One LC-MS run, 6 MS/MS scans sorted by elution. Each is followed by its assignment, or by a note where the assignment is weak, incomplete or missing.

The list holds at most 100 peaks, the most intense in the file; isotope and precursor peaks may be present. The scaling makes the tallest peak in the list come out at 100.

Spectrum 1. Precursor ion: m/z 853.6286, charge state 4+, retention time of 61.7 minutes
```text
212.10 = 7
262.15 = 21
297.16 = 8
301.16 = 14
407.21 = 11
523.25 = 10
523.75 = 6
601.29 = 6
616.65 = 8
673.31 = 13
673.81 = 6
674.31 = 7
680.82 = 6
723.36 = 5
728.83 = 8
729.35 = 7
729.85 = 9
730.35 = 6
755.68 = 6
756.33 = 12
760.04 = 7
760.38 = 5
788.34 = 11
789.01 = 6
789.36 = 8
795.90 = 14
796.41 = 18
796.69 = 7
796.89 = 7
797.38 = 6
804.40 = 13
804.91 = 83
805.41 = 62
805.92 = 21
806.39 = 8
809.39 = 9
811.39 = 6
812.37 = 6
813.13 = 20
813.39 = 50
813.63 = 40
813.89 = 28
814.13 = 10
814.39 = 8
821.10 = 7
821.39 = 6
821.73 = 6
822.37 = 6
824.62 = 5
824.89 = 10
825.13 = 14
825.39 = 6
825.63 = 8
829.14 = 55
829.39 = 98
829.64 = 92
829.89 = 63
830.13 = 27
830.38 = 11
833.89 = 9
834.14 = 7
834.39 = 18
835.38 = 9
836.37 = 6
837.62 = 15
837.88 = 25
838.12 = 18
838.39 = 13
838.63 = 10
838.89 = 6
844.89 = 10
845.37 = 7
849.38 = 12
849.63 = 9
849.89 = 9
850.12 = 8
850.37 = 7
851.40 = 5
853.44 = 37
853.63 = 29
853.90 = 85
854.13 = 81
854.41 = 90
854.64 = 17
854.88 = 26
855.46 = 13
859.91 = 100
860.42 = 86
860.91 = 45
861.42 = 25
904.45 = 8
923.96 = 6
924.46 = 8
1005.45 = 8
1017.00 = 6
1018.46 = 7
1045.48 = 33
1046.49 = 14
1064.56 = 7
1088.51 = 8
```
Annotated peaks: 262.15 = y2, 673.31 = y12(2+), 729.85 = y13(2+), 811.39 = y14(2+), 859.91 = y15(2+), 923.96 = y16(2+), 1088.51 = y20(2+), 301.16 = b3, 851.40 = y15-NH3(2+), 829.14 = precursor-H3PO4(4+), 849.38 = precursor-NH3(4+), 853.63 = precursor(4+), 673.81 = y12(2+)+i, 674.31 = y12(2+)+2i, 730.35 = y13(2+)+i, 829.39 = precursor-H3PO4(4+)+i, 829.64 = precursor-H3PO4(4+)+2i, 829.89 = precursor-H3PO4(4+)+3i, 849.63 = precursor-NH3(4+)+i, 860.42 = y15(2+)+i, 860.91 = y15(2+)+2i, 861.42 = y15(2+)+3i, 924.46 = y16(2+)+i
Shortlist:
1) GSRPMS[Phospho]M[Oxidation]YETGSGQKPYLPMGEASRPEESR (doubtful, 35%)
2) GSRPM[Oxidation]S[Phospho]MYETGSGQKPYLPMGEASRPEESR (doubtful, 20%)
3) GSRPM[Oxidation]SMY[Phospho]ETGSGQKPYLPMGEASRPEESR (doubtful, 20%)

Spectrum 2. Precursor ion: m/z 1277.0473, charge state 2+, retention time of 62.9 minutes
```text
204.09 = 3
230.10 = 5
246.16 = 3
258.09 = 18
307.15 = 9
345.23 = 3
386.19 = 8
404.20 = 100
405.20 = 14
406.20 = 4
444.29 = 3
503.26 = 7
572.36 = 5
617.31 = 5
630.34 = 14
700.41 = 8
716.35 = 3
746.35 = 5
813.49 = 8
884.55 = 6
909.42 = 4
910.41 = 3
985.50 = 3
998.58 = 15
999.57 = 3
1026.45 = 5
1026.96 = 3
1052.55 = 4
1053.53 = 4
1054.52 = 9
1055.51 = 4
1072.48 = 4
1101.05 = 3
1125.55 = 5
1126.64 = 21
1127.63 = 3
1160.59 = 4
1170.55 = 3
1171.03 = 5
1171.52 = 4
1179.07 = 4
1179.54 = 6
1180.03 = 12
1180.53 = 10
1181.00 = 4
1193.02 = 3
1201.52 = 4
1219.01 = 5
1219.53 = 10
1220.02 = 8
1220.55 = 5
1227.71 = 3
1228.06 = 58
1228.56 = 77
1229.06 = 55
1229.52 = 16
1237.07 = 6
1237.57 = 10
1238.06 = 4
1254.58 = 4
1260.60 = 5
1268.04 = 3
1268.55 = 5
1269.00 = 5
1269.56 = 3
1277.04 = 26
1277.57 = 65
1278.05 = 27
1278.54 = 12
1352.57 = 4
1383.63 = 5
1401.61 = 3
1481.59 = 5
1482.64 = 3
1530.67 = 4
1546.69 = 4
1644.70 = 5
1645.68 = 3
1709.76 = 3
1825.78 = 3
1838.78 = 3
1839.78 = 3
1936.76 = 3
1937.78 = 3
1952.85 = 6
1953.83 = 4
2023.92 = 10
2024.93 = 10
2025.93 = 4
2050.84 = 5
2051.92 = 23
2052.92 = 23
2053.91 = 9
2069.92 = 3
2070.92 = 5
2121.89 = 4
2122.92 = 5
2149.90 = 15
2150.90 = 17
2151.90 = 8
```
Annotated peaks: 307.15 = y2, 404.20 = y3, 503.26 = y4, 617.31 = y5, 746.35 = y6, 909.42 = y7, 1072.48 = y8, 1201.52 = y9, 1401.61 = y11, 630.34 = b5, 985.50 = b9, 1352.57 = b12, 1481.59 = b13, 1644.70 = b14, 1936.76 = b16, 2050.84 = b17, 2149.90 = b18, 386.19 = y3-H2O, 1825.78 = y16-H3PO4, 1219.01 = y20-NH3(2+), 1054.52 = b10-H3PO4, 1125.55 = b11-H3PO4, 1254.58 = b12-H3PO4, 1383.63 = b13-H3PO4, 1546.69 = b14-H3PO4, 1709.76 = b15-H3PO4, 1838.78 = b16-H3PO4, 1952.85 = b17-H3PO4, 2051.92 = b18-H3PO4, 1026.45 = b18-H3PO4(2+), 2121.89 = a18, 1228.06 = precursor-H3PO4(2+), 1268.04 = precursor-H2O(2+), 1268.55 = precursor-NH3(2+), 1277.04 = precursor(2+), 230.10 = int PC[Carbamidomethyl]-CO, 258.09 = int PC[Carbamidomethyl], 405.20 = y3+i, 1026.96 = b18-H3PO4(2+)+i, 1055.51 = b10-H3PO4+i, 1228.56 = precursor-H3PO4(2+)+i, 1229.06 = precursor-H3PO4(2+)+2i, 1839.78 = b16-H3PO4+i, 1937.78 = b16+i, 2052.92 = b18-H3PO4+i, 2053.91 = b18-H3PO4+2i, 2150.90 = b18+i, 2151.90 = b18+2i
Shortlist:
1) VLC[Carbamidomethyl]TRPSGNS[Phospho]AEEYYENVPC[Carbamidomethyl]K (fairly confident, 85%)
2) VLC[Carbamidomethyl]TRPS[Phospho]GNSAEEYYENVPC[Carbamidomethyl]K (doubtful, 10%)
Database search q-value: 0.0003
Protein's organism: Homo sapiens
Order taken from the database: V1-R5, P6-N9, A11-E12, C20-K21

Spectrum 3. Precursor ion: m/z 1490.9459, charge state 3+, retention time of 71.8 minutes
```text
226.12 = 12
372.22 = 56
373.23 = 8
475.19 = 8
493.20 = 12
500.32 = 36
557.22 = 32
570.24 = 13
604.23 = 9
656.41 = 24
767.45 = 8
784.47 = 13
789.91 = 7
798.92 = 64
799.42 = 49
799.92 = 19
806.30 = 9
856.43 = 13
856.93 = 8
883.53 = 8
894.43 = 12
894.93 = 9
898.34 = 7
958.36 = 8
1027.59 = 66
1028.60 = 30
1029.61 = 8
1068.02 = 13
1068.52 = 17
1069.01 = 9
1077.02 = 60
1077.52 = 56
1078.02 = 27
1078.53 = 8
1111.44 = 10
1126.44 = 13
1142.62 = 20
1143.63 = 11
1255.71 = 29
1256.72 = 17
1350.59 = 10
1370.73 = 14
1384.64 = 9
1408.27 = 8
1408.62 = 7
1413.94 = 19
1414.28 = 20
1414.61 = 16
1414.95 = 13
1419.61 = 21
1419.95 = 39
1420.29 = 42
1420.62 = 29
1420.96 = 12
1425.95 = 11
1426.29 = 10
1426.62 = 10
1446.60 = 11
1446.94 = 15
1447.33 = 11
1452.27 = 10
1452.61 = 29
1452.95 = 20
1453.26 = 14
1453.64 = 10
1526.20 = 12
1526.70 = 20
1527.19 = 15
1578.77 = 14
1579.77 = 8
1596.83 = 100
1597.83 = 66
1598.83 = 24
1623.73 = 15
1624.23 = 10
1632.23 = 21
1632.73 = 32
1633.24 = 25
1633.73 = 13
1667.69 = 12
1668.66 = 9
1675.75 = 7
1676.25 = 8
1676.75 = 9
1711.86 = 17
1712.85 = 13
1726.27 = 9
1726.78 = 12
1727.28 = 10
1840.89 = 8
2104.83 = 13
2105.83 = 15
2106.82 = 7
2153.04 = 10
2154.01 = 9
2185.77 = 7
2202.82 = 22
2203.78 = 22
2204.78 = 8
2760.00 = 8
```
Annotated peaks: 372.22 = y3, 500.32 = y4, 656.41 = y6, 784.47 = y7, 883.53 = y8, 1027.59 = y10, 1142.62 = y11, 1255.71 = y12, 1370.73 = y13, 1596.83 = y15, 798.92 = y15(2+), 1711.86 = y16, 856.43 = y16(2+), 1840.89 = y17, 2153.04 = y20, 1077.02 = y20(2+), 1526.20 = y27(2+), 1632.23 = y29(2+), 1675.75 = y30(2+), 1726.27 = y31(2+), 767.45 = y7-NH3, 789.91 = y15-H2O(2+), 1068.02 = y20-H2O(2+), 1623.73 = y29-NH3(2+), 226.12 = int PQ, 557.22 = int PSQED, 570.24 = int PEDLD, 373.23 = y3+i, 799.42 = y15(2+)+i, 799.92 = y15(2+)+2i, 856.93 = y16(2+)+i, 1028.60 = y10+i, 1029.61 = y10+2i, 1068.52 = y20-H2O(2+)+i, 1069.01 = y20-H2O(2+)+2i, 1077.52 = y20(2+)+i, 1078.02 = y20(2+)+2i, 1078.53 = y20(2+)+3i, 1143.63 = y11+i, 1256.72 = y12+i, 1526.70 = y27(2+)+i, 1527.19 = y27(2+)+2i, 1597.83 = y15+i, 1598.83 = y15+2i, 1624.23 = y29-NH3(2+)+i, 1632.73 = y29(2+)+i, 1633.24 = y29(2+)+2i, 1633.73 = y29(2+)+3i, 1676.25 = y30(2+)+i, 1676.75 = y30(2+)+2i, 1712.85 = y16+i, 1726.78 = y31(2+)+i, 1727.28 = y31(2+)+2i
Shortlist:
1) EPGS[Phospho]GTES[Phospho]DTSPDFHNQENEPSQEDPEDLDGSVQGVKPQK (doubtful, 35%)
2) EPGS[Phospho]GT[Phospho]ESDTSPDFHNQENEPSQEDPEDLDGSVQGVKPQK (doubtful, 25%)
3) EPGSGT[Phospho]ES[Phospho]DTSPDFHNQENEPSQEDPEDLDGSVQGVKPQK (doubtful, 25%)

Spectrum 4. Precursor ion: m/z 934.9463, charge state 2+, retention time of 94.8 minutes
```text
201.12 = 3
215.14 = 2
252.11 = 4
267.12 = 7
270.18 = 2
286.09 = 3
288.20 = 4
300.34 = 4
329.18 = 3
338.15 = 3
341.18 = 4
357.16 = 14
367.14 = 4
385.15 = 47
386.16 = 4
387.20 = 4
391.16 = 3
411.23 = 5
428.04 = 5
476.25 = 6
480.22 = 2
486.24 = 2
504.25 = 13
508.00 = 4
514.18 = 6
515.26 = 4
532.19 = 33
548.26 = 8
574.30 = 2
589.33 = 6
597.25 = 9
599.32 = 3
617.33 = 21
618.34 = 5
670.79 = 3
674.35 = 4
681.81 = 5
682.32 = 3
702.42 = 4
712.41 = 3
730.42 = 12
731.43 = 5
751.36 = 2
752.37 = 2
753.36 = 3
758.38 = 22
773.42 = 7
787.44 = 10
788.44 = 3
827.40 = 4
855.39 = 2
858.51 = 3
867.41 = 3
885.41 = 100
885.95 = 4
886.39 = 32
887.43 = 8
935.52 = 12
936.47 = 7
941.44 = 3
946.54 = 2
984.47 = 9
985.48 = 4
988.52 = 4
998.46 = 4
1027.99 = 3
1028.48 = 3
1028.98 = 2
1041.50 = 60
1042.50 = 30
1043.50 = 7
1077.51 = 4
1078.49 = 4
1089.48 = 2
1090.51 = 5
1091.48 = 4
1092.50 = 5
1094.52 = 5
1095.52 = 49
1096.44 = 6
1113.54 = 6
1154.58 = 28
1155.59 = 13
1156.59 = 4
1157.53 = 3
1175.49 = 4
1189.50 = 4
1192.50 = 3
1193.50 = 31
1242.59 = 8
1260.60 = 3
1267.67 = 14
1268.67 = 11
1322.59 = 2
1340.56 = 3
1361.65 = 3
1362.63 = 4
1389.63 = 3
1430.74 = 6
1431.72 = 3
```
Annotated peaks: 387.20 = y3, 515.26 = y4, 1041.50 = y10, 1154.58 = y11, 1267.67 = y12, 1430.74 = y13, 201.12 = b2, 885.41 = b8, 341.18 = b4-H3PO4, 504.25 = b5-H3PO4, 617.33 = b6-H3PO4, 730.42 = b7-H3PO4, 787.44 = b8-H3PO4, 867.41 = b8-H2O, 885.95 = precursor-H3PO4(2+), 270.18 = int LGV, 618.34 = b6-H3PO4+i, 788.44 = b8-H3PO4+i, 1042.50 = y10+i, 1043.50 = y10+2i, 1155.59 = y11+i, 1156.59 = y11+2i, 1268.67 = y12+i
Shortlist:
1) LSS[Phospho]AYLLGVPGSEQPDR (fairly confident, 90%)
2) LS[Phospho]SAYLLGVPGSEQPDR (doubtful, 5%)
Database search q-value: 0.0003
Protein's organism: Homo sapiens
Order taken from the database: L1-S2, S3-A4, V9-E13, P15-R17

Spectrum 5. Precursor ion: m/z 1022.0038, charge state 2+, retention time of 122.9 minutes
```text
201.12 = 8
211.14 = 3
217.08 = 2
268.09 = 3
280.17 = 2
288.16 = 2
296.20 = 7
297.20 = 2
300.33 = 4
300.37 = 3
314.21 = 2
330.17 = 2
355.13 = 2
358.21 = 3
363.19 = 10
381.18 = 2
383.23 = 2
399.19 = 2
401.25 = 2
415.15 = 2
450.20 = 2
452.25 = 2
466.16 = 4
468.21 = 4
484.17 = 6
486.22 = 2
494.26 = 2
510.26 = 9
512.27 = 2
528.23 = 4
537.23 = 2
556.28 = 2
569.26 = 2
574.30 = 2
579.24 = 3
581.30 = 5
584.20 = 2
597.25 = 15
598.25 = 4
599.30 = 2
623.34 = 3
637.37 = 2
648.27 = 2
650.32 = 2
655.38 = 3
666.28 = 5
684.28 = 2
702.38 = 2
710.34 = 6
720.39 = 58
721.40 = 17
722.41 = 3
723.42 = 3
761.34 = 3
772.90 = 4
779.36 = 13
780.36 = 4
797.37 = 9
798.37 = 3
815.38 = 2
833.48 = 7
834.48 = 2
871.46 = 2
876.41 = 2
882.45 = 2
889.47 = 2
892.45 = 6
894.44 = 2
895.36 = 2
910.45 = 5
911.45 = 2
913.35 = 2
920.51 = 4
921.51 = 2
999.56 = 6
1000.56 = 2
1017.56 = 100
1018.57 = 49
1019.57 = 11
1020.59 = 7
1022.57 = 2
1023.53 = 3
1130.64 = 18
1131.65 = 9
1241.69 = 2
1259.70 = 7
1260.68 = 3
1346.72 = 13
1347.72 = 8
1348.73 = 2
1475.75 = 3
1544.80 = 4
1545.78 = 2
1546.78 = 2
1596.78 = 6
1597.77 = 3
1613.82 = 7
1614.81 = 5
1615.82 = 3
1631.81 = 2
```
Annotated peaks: 363.19 = y3, 510.26 = y4, 623.34 = y5, 720.39 = y6, 833.48 = y7, 920.51 = y8, 1017.56 = y9, 1130.64 = y10, 1259.70 = y11, 1346.72 = y12, 1475.75 = y13, 201.12 = b2, 314.21 = b3, 401.25 = b4, 913.35 = b8, 702.38 = y6-H2O, 999.56 = y9-H2O, 1241.69 = y11-H2O, 1544.80 = y14-H3PO4, 772.90 = y14-H3PO4(2+), 1631.81 = y15-H3PO4, 296.20 = b3-H2O, 383.23 = b4-H2O, 599.30 = b6-H3PO4, 815.38 = b8-H3PO4, 895.36 = b8-H2O, 211.14 = int LP, 217.08 = int ES, 288.16 = int SLS, 330.17 = int SEL, 358.21 = int PLF, 655.38 = int PSLPLF, 721.40 = y6+i, 722.41 = y6+2i, 834.48 = y7+i, 921.51 = y8+i, 1000.56 = y9-H2O+i, 1018.57 = y9+i, 1019.57 = y9+2i, 1131.65 = y10+i, 1347.72 = y12+i, 1348.73 = y12+2i
Shortlist:
1) LSLSS[Phospho]ESELPSLPLFSEK (fairly confident, 90%)
2) LSLS[Phospho]SESELPSLPLFSEK (doubtful, 10%)
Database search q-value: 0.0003
Protein's organism: Homo sapiens
Order taken from the database: L1-S2, S16-K18

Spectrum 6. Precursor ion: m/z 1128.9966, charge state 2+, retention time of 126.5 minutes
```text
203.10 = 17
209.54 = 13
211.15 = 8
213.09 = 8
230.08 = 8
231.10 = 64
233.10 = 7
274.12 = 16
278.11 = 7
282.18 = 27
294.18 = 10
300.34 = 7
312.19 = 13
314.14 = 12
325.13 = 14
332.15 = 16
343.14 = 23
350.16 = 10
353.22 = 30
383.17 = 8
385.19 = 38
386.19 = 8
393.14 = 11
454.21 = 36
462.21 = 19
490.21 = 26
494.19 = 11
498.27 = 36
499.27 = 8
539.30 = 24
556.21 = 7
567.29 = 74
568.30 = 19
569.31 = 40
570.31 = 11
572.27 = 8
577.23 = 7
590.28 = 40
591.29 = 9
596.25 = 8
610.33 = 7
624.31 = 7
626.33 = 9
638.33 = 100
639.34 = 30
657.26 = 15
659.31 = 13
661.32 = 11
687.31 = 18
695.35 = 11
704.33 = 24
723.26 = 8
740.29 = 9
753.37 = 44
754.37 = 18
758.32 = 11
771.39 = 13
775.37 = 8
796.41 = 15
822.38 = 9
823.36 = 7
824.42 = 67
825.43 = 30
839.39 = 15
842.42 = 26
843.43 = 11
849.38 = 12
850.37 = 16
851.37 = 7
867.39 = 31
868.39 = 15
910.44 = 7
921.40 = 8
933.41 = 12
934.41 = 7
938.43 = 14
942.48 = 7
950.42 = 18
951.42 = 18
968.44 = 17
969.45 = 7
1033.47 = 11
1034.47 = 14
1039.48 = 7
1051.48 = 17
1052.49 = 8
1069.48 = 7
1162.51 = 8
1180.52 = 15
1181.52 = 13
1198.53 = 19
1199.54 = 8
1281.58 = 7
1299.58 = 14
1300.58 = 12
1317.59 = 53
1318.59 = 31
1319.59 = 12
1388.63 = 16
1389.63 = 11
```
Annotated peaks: 350.16 = y3, 1317.59 = y11, 1388.63 = y12, 274.12 = b2, 231.10 = y2-H2O, 332.15 = y3-H2O, 596.25 = y5-H2O, 1299.58 = y11-H2O, 343.14 = b3-H3PO4, 490.21 = b4-H3PO4, 771.39 = b7-H3PO4, 842.42 = b8-H3PO4, 843.43 = b8-H3PO4+i, 1300.58 = y11-H2O+i, 1318.59 = y11+i, 1319.59 = y11+2i, 1389.63 = y12+i
Shortlist:
1) WSS[Phospho]FPALAPLTYDNYTTET (fairly confident, 85%)
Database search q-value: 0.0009
Protein's organism: Homo sapiens
Order taken from the database: W1-S2, S3-L7, P9-T16, T17-T19

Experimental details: Sample: Homo sapiens. Sample details: strain: Jurkat (CD22BBz CAR clone) co-incubated with NALM6; material: cells; time: 15 min co-incubation; extract: phosphopeptides (TiO2 and Fe-NTA enrichment); fraction: high pH fraction 11. Digested with trypsin. The spectra come from Q Exactive HF-X, and fragmentation was by HCD.